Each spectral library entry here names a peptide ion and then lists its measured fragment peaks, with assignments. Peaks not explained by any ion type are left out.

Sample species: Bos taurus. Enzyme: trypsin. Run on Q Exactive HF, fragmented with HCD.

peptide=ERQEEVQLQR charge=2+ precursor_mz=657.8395
158.092	12	y(1)-NH3
175.119	100	y(1)
269.125	21	b(2)-NH3
286.150	15	b(2)
416.269	8	y(3)
544.318	8	y(4)
593.318	41	y(9)²⁺
643.390	13	y(5)
648.837	38	precursor-H2O²⁺
649.337	69	precursor-NH3²⁺
672.290	9	b(5)
771.367	13	b(6)
772.423	13	y(6)
899.430	20	b(7)
1012.510	19	b(8)
1029.523	14	y(8)
1140.577	9	b(9)
Est. probability: 99%

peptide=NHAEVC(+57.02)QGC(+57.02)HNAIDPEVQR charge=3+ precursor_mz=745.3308
110.071	24	imm(H)
175.119	24	y(1)
209.104	4	int HA
224.115	11	a(2)
235.083	33	b(2)-NH3
252.109	60	b(2)
303.174	5	y(2)
305.134	4	b(3)-H2O
306.118	5	b(3)-NH3
323.146	13	b(3)
402.244	6	y(3)
435.164	4	b(4)-NH3
452.188	9	b(4)
551.254	8	b(5)
589.797	4	y(10)²⁺
597.232	6	b(10)²⁺
611.314	4	y(5)-NH3
628.339	100	y(5)
645.741	5	b(11)-NH3²⁺
654.250	4	b(11)²⁺
707.315	6	y(18)³⁺
739.668	5	precursor-NH3³⁺
743.370	14	y(6)
753.850	5	y(13)-NH3²⁺
795.313	4	b(14)-NH3²⁺
803.830	5	b(14)²⁺
842.372	3	y(14)²⁺
842.874	4	y(14)²⁺ iso1
856.454	9	y(7)
891.902	6	y(15)²⁺
896.369	4	b(8)
927.492	16	y(8)
956.430	7	y(16)²⁺
991.942	11	y(17)²⁺
1041.536	16	y(9)
1056.399	12	b(9)
1178.589	5	y(10)
Est. probability: 99%